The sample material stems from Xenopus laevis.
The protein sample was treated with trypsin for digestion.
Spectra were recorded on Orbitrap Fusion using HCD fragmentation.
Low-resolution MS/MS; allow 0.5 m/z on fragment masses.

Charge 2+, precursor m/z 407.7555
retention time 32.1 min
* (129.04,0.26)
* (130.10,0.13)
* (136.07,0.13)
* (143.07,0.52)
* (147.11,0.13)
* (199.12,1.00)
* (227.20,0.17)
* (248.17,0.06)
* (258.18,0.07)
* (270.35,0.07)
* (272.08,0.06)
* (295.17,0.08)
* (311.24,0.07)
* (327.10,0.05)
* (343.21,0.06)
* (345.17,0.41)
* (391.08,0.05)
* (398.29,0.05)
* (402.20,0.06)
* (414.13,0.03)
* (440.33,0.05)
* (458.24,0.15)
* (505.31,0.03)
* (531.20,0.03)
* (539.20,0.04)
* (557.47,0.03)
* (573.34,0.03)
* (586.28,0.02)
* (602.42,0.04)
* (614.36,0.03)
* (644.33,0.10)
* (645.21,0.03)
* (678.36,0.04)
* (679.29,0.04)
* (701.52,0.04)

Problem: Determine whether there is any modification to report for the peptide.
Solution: No, none.

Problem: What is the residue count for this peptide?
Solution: 8 residues.

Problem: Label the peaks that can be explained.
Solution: y1 +K = 147.11 | y2 +T = 248.17 | y3 +P = 345.17 | y4 +L = 458.24 | y5 +V = 557.47 | y6 +S = 644.33 | b3 +GLS = 258.18 | y1-H2O = 129.04 | y3-H2O = 327.10 | y4-H2O = 440.33 | a2 = 143.07 | y6 iso1 = 645.21

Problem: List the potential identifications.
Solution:
1. GLSVLPTK (99%)

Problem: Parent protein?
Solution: Metastasis-associated protein MTA2 (XELAEV_18022251mg, A0A974D313), residues 604 to 611 (not unique: other genes encoding it, 1).

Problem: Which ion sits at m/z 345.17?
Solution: m/z 345.17 is due to y3, that is, the last 3 residues (PTK), charge 1+.